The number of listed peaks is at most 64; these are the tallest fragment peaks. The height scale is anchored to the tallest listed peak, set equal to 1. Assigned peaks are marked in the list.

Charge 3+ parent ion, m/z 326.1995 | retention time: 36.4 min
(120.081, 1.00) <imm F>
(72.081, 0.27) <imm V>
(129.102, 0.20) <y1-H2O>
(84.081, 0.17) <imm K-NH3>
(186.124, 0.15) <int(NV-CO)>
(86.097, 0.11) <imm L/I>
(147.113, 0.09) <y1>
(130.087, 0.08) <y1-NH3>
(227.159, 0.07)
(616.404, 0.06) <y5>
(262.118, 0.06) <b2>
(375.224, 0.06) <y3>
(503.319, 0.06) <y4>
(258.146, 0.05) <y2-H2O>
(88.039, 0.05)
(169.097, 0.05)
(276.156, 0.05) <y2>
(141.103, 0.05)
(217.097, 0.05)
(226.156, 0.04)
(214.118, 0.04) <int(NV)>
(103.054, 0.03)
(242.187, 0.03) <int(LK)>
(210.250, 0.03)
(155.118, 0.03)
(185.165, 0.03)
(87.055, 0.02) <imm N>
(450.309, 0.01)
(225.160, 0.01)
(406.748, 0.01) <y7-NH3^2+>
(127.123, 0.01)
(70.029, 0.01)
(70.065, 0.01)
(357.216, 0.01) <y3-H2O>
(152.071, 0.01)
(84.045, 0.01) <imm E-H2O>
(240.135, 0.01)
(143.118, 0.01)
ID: FNVLKVEK
ID confidence: 0.99
Modifications: none | Elemental formula: C46H77N11O12 | Error: +1.4 ppm | Matched intensity: 83% | Backbone bonds with an ion: 6 of 7 | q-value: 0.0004

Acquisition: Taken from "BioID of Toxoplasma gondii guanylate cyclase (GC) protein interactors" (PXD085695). Origin (species): Toxoplasma gondii RH. Sample details: strain: RH; material: tachyzoites (purified from human foreskin fibroblasts); treatment: biotin 160 µM; time: 18 h; medium: D10 medium on human foreskin fibroblasts; extract: streptavidin pull-down of biotinylated proteins, on-bead trypsin digest. Protease for the digest: trypsin. Spectrometer: Q Exactive.